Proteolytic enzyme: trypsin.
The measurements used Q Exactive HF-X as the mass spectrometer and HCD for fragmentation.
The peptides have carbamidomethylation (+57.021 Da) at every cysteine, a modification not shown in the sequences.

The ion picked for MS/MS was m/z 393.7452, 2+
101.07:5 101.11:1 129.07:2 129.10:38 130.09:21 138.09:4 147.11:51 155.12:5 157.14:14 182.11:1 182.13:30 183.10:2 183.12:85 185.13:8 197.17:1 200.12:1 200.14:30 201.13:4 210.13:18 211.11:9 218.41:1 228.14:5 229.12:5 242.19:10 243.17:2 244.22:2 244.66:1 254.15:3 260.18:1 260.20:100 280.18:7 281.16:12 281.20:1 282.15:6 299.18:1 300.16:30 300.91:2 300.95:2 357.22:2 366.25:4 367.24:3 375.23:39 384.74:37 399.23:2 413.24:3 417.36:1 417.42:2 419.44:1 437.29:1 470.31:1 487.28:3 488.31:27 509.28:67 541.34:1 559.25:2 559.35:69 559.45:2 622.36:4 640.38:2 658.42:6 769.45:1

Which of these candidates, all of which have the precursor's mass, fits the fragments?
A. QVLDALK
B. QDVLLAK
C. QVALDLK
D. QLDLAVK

C fits best. b and y ions matched: 7 for A, 3 for B, 11 for C and 3 for D.

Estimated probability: 95%
Assigned peaks:
y1	147.11
y2	260.20
y3	375.23
y4	488.31
y4²⁺	244.66
y5	559.35
y5²⁺	280.18
y6	658.42
b2	228.14
b3	299.18
b6	640.38
y1-H2O	129.10
y1-NH3	130.09
y2-H2O	242.19
y2-NH3	243.17
y3-H2O	357.22
y4-H2O	470.31
y5-H2O	541.34
b2-H2O	210.13
b2-NH3	211.11
b3-H2O	281.16
b3-NH3	282.15
b5-H2O	509.28
b6-H2O	622.36
a1	101.07
a2	200.14
prec-H2O²⁺	384.74
int AL-CO	157.14
int AL	185.13
int LD-CO	201.13
int LD	229.12
int ALD	300.16
int VALD	399.23
int ALDL	413.24
immonium K	101.11